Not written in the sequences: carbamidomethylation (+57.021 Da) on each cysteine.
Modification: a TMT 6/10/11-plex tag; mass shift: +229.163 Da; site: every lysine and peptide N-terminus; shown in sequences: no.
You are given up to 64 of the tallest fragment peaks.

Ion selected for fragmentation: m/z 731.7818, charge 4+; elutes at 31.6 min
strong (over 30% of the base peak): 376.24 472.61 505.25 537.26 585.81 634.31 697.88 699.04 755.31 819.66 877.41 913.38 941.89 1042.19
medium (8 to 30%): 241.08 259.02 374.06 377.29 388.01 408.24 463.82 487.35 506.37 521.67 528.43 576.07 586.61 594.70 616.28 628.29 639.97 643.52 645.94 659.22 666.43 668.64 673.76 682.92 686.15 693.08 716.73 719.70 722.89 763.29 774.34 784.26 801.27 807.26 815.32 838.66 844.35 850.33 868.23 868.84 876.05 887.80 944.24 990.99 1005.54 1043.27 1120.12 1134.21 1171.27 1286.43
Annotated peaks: y1 (376.24) | y2 (505.25) | y3 (634.31) | y4 (763.29) | y9^2 (697.88) | y10^2 (755.31) | y11^2 (819.66) | y12^2 (877.41) | y13^2 (941.89) | b4 (784.26) | b5 (913.38) | b6 (1042.19) | b7 (1171.27) | b8 (1286.43) | b12^2 (887.80) | y3-18 (616.28) | b4-98 (686.15) | b5-98 (815.32) | b9-98^2 (659.22) | b9-18^2 (699.04) | b10-98^2 (716.73) | b11-98^2 (774.34) | b12-98^2 (838.66) | y1 iso1 (377.29) | y2 iso1 (506.37) | b6 iso1 (1043.27)
Best match: EES[Phospho]EEEEDEDDEEEEEEEK
Posterior probability: 99%
Modifications: phosphorylation on S3
Chemical formula: C107[13C]8H173N22[15N]2O62P
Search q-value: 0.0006

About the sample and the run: The sample was taken from Homo sapiens. Recorded for this sample: strain: HEK293T; material: cells; extract: phosphopeptide enrichment (Fe-NTA); fraction: 1. Proteins were cut into peptides with trypsin. Instrument: Orbitrap Fusion Lumos (fragmentation by CID). Low-resolution MS/MS; allow 0.5 m/z on fragment masses.